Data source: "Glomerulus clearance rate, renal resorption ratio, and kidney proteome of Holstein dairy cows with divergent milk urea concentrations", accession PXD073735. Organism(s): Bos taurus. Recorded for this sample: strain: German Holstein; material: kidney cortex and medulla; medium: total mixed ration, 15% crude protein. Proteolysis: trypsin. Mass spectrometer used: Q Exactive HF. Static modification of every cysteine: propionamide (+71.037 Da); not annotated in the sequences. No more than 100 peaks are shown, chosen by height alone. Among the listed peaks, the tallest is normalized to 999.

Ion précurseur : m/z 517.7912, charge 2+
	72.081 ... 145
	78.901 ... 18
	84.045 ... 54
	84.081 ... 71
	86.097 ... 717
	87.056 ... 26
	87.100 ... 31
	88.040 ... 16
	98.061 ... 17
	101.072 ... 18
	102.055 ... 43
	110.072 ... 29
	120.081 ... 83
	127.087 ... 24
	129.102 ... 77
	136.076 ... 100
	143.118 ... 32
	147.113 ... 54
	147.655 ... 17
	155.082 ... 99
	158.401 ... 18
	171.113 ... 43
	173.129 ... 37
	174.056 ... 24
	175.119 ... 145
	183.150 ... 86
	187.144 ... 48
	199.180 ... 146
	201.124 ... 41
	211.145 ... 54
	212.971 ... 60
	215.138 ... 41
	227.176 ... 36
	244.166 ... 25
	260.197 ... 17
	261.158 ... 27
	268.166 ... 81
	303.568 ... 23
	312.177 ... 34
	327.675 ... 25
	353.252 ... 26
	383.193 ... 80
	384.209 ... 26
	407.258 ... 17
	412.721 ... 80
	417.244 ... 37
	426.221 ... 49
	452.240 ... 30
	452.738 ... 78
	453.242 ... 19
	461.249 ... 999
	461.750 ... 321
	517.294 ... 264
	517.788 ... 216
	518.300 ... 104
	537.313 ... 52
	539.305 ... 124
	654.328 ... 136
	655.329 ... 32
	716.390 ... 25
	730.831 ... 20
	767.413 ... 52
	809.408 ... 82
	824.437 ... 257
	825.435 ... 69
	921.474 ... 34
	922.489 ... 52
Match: LPGLDLNHR - secure
Elemental formula: C45H75N15O13
Theoretical neutral mass: 1033.5669 Da
Share of listed intensity explained: 67%
Bond coverage: 8 of 8
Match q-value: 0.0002
Protein match: Neprilysin (MME, E1BPL8)
Precursor neutral mass: 1033.568 Da
Specificity: one end was not made by the enzyme
Residues whose order the peaks leave open: none
Peaks accounted for:
ion	m/z
y1	175.119
y2	312.177
y3	426.221
y4	539.305
y5	654.328
y5(2+)	327.675
y6	767.413
y6(2+)	384.209
y7	824.437
y7(2+)	412.721
y8(2+)	461.249
b2	211.145
b3	268.166
y8-18(2+)	452.240
y8-17(2+)	452.738
a2	183.150
precursor(2+)	517.788
int(PG-28)	127.087
int(GL-28)	143.118
int(PG)	155.082
int(GL)	171.113
int(PGLD)	383.193
imm(L/I)	86.097
imm(N)	87.056
imm(D)	88.040
imm(H)	110.072
imm(L/I) iso1	87.100
y8-17(2+) iso1	453.242
y8(2+) iso1	461.750
y5 iso1	655.329
y7 iso1	825.435